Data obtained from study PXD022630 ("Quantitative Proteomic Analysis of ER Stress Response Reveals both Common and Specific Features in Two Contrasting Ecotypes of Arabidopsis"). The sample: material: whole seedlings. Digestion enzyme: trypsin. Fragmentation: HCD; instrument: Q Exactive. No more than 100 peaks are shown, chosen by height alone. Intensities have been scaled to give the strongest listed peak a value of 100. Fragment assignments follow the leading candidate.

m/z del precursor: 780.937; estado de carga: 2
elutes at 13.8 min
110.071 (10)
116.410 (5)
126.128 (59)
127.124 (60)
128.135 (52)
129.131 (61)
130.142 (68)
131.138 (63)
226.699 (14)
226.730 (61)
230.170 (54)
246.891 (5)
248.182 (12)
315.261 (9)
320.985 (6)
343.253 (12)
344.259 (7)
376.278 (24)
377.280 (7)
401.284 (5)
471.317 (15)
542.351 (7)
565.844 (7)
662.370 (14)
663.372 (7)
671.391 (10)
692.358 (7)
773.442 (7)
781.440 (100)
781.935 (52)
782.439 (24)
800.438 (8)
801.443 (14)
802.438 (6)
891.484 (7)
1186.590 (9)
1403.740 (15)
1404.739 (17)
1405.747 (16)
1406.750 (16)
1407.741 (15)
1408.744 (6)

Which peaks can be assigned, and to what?
376.278 y1 +K[+229.1629], 662.370 y5, 343.253 b1 +[+229.1629]-L, 471.317 b2 +Q, 542.351 b3 +A, 671.391 b4 +E, 800.438 b5 +E, 315.261 a1, 230.170 whole tag, 126.128 tag reporter, 127.124 tag reporter, 128.135 tag reporter, 129.131 tag reporter, 130.142 tag reporter, 131.138 tag reporter, 377.280 y1 13C, 663.372 y5 13C

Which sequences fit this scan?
{"[+229.1629]-LQAEEVGGGDK[+229.1629]": "fairly confident"}